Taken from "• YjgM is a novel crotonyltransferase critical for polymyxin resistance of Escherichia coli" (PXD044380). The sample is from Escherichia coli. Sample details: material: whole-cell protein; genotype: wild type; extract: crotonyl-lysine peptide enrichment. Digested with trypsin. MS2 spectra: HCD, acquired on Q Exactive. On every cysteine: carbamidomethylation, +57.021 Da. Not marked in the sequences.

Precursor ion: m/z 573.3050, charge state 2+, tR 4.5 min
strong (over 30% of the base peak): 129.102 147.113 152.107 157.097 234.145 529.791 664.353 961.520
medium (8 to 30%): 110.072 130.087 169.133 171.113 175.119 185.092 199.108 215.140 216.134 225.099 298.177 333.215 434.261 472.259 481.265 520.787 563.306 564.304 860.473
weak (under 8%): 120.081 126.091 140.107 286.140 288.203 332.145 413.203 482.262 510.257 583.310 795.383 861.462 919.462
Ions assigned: 129.102 is y1-H2O; 130.087 is y1-NH3; 147.113 is y1; 157.097 is a2; 171.113 is int. PT-CO; 185.092 is b2; 199.108 is int. PT; 216.134 is y2-H2O; 234.145 is y2; 286.140 is b3; 298.177 is int. TK[Crotonyl]; 332.145 is int. TET; 333.215 is y3; 434.261 is y4; 472.259 is y8-H2O^2; 481.265 is y8^2; 482.262 is b4; 520.787 is y9-H2O^2; 529.791 is y9^2; 563.306 is y5; 564.304 is p-H2O^2; 583.310 is b5; 664.353 is y6; 795.383 is b7-H2O; 860.473 is y7; 961.520 is y8
Potential peptides: {"SPTK[Crotonyl]TETVSK": "secure"}
Mods: crotonylation on K4
Formula: C49H84N12O19
Monoisotopic mass: 1144.5976 Da
Precursor mass error: -1.9 ppm
Explained intensity: 73%
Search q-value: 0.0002
Taxon: Escherichia coli
Measured neutral mass: 1144.595 Da
Order taken from the database: none